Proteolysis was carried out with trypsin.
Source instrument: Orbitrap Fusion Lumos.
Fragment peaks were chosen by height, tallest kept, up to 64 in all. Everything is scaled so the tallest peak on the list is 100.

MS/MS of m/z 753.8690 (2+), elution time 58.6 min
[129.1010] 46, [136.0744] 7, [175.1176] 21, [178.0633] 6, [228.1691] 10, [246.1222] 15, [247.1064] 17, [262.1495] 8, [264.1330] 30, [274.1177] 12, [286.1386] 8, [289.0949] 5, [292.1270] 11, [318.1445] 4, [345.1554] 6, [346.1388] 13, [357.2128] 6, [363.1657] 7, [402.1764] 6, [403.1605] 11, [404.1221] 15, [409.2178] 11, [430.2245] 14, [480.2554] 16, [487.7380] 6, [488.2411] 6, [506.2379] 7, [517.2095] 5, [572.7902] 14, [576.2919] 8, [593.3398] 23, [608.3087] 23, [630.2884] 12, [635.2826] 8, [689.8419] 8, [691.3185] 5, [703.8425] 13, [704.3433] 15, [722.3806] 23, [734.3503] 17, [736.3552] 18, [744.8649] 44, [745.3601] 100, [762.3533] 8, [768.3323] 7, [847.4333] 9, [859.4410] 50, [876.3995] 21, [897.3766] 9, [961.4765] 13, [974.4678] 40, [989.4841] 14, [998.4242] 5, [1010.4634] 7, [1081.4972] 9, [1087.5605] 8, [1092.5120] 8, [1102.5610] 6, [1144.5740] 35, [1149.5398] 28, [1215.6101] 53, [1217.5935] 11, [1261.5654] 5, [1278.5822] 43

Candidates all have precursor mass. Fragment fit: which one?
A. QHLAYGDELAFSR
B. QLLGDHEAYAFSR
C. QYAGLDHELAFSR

C, sequence QYAGLDHELAFSR. b and y ions with a match: 7 for A, 5 for B and 18 for C.

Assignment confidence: firm
Annotation: prec-NH3++ (745.3601), y11 (1215.6101), y7 (859.4410), prec-H2O++ (744.8649), y8 (974.4678), y10 (1144.5740), a2 (264.1330), y11++ (608.3087), y5 (593.3398), y6 (722.3806), y1 (175.1176), y4 (480.2554), y7++ (430.2245), y10++ (572.7902), b3-NH3 (346.1388), b2-H2O (274.1177), b6-H2O (630.2884), b4-NH3 (403.1605), y3 (409.2178), b2 (292.1270), b10-NH3 (1081.4972), b8-NH3 (897.3766), y9 (1087.5605), y12++ (689.8419), y2 (262.1495), GLD internal (286.1386), b7-NH3 (768.3323), Imm-Y (136.0744), b3 (363.1657), b9-NH3 (1010.4634), y8++ isotope (488.2411), b4-H2O (402.1764), b3-H2O (345.1554), y8++ (487.7380)
Likely co-fragmented peptide: VKEGMNIVEAMER, 2+, precursor 753.38. Ions: b2 (228.1691), b3 (357.2128), y4 (506.2379), y5 (635.2826), y6 (734.3503), y7 (847.4333), y8 (961.4765), y9 (1092.5120), y10 (1149.5398), y11 (1278.5822)